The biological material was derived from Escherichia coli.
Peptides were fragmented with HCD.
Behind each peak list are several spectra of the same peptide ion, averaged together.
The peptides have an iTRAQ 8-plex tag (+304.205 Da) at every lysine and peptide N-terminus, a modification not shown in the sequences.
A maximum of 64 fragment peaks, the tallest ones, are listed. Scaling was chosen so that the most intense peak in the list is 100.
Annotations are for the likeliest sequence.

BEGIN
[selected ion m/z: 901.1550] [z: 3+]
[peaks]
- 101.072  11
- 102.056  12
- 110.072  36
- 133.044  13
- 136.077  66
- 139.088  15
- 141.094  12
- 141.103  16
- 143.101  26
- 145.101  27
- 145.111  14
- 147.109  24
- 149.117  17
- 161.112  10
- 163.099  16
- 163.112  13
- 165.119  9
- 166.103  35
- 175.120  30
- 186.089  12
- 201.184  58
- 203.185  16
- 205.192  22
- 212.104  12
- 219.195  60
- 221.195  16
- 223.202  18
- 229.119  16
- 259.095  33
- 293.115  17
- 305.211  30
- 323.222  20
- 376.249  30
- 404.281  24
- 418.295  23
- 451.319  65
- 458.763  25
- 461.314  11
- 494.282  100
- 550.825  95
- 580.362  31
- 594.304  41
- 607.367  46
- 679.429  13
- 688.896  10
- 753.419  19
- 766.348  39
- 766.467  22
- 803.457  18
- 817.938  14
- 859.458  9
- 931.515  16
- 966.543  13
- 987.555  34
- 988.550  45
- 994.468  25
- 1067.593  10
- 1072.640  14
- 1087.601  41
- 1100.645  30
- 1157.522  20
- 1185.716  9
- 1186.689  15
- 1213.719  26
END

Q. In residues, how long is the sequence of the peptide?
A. Its length is 19 residues.

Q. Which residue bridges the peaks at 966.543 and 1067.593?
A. The gap is 101.050, which matches threonine (T), residue mass 101.048.

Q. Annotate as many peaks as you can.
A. immonium E (102.056); immonium Y (136.077); cleaved tag (305.211); y1 (451.319); b6^2 (458.763); b1 (461.314); b7^2 (494.282); b8^2 (550.825); y2 (580.362); b9^2 (607.367); y3 (679.429); b10^2 (688.896); b11^2 (753.419); y4 (766.467); b12^2 (817.938); b13-H2O^2 (859.458); y6 (966.543); b7 (987.555); y7 (1067.593); a8 (1072.640); b8 (1100.645); a9 (1185.716); b9 (1213.719)

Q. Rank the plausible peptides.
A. RPASEAALLYEETAESVEK
ID confidence: confident
Also possible: none found